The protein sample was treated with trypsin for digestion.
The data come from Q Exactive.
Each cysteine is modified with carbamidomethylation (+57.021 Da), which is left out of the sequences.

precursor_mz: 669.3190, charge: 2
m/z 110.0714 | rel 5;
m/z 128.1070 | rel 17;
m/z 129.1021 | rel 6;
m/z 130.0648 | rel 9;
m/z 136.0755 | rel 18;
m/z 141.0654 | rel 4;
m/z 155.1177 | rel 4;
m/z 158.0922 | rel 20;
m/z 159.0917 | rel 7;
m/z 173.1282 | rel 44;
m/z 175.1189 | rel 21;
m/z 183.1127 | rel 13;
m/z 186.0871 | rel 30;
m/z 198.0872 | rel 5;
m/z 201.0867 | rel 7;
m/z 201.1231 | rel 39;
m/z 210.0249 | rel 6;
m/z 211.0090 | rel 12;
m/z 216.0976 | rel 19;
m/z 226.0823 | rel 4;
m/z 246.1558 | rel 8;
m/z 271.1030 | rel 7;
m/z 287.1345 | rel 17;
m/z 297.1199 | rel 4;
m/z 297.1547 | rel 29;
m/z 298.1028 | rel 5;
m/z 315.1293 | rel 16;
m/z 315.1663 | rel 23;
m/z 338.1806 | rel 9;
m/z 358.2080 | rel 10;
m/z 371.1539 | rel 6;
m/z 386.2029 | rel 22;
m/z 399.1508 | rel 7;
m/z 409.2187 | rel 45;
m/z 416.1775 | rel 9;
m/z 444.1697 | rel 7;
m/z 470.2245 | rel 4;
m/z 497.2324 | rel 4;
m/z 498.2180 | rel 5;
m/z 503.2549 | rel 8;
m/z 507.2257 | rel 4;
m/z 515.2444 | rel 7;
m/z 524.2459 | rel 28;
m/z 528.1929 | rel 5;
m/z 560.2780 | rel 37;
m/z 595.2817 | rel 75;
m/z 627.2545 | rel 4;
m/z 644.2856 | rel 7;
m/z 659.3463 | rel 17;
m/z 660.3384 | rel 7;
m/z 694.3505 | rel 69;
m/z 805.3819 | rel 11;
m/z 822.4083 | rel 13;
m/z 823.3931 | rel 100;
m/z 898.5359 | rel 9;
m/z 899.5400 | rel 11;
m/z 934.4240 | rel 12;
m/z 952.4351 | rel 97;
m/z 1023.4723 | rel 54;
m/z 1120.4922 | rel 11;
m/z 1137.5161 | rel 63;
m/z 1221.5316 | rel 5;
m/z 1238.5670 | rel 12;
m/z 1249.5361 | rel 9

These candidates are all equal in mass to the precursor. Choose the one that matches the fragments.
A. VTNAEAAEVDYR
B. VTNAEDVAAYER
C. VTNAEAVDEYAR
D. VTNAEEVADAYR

Result: D, VTNAEEVADAYR.

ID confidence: 0.99
Peak identities: 823.3931 [y7+]; 952.4351 [y8+]; 595.2817 [y5+]; 694.3505 [y6+]; 1137.5161 [y10+]; 1023.4723 [y9+]; 409.2187 [y3+]; 173.1282 [a2+]; 201.1231 [b2+]; 186.0871 [internal-NA]; 297.1547 [b3-H2O+]; 524.2459 [y4+]; 315.1663 [b3+]; 386.2029 [b4+]; 175.1189 [y1+]; 158.0922 [y1-NH3+]; 216.0976 [internal-TN]; 136.0755 [Y immonium]; 287.1345 [internal-TNA]; 315.1293 [internal-NAE]; 183.1127 [b2-H2O+]; 1238.5670 [y11+]; 934.4240 [y8-H2O+]; 1120.4922 [y10-NH3+]; 805.3819 [y7-H2O+]; 358.2080 [a4+]; 338.1806 [y2+]; 416.1775 [internal-TNAE]; 644.2856 [b6+]; 444.1697 [internal-NAEE]; 515.2444 [b5+]; 201.0867 [internal-AE]; 1221.5316 [y11-NH3+]; 198.0872 [internal-TN-H2O]; 498.2180 [b5-NH3+]; 627.2545 [b6-NH3+]; 297.1199 [internal-NAE-H2O]; 497.2324 [b5-H2O+]